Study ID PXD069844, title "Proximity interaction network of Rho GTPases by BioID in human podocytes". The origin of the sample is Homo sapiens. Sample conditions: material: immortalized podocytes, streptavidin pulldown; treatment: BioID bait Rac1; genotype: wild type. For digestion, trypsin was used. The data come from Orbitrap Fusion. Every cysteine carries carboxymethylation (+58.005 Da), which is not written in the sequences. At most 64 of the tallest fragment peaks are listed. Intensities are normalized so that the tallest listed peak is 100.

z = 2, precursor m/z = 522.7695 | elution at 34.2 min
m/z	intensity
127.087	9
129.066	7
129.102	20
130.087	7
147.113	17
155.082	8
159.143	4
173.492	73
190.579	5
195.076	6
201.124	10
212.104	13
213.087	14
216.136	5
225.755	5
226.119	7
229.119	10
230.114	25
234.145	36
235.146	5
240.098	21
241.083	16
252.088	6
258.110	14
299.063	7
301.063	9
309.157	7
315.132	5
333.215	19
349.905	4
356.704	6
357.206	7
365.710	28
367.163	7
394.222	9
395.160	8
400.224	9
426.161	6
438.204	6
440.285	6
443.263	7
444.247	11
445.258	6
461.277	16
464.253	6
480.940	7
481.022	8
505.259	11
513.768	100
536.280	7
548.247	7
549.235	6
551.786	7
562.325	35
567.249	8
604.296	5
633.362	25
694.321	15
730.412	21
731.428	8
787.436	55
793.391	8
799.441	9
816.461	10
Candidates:
1) QEGPATQVSK: almost certain, 99%
Elemental formula: C43H73N13O17
Monoisotopic mass: 1043.5247 Da
Mass error: -0.3 ppm
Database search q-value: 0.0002
Protein: Treacle protein (TCOF1, Q13428)
Species: Homo sapiens
Precursor neutral mass: 1043.524 Da
Assignments: 513.768 (precursor-H2O 2+), 787.436 (y8), 234.145 (y2), 562.325 (y5), 365.710 (y7 2+), 230.114 (a2), 633.362 (y6), 730.412 (y7), 240.098 (b2-H2O), 129.102 (y1-H2O), 333.215 (y3), 147.113 (y1), 461.277 (y4), 241.083 (b2-NH3), 694.321 (b7-H2O), 258.110 (b2), 444.247 (y4-NH3), 127.087 (int. GP-CO), 394.222 (y8 2+), 400.224 (int. ATQV), 155.082 (int. GP), 395.160 (b4-NH3), 793.391 (b8-H2O), 567.249 (b6-NH3), 443.263 (y4-H2O), 130.087 (y1-NH3), 226.119 (int. GPA), 356.704 (y7-H2O 2+), 315.132 (b3), 216.136 (y2-H2O)